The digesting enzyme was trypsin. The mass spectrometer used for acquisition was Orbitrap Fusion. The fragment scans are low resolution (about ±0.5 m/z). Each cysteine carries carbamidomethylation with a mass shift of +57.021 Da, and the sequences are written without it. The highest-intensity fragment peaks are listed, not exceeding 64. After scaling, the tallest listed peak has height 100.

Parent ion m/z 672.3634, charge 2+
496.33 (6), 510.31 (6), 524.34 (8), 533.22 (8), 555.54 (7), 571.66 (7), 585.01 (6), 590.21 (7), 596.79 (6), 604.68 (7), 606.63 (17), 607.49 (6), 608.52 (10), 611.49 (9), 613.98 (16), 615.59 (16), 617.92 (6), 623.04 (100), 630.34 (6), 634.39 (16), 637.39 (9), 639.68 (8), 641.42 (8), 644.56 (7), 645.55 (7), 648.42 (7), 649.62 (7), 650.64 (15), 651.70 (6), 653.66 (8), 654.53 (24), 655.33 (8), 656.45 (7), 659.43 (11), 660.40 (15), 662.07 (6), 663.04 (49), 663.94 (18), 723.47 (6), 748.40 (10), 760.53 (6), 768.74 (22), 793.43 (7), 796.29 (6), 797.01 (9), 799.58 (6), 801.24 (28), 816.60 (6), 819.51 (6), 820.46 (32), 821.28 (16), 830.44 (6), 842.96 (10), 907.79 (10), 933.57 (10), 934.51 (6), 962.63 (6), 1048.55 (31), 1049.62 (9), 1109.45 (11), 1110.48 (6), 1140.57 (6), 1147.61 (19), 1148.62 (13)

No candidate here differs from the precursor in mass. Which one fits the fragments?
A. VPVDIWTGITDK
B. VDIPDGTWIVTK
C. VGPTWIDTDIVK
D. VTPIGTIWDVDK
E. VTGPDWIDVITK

Answer: A

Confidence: 99%
Explained peaks: 533.22: y5+; 634.39: y6+ +T; 820.46: y7+ +W; 933.57: y8+ +I; 1048.55: y9+ +D; 1147.61: y10+ +V; 623.04: y11++ +P; 524.34: b5+; 793.43: b7-H2O+; 496.33: a5+; 663.04: parent-H2O++; 821.28: y7+ isotope; 934.51: y8+ isotope; 1049.62: y9+ isotope; 1148.62: y10+ isotope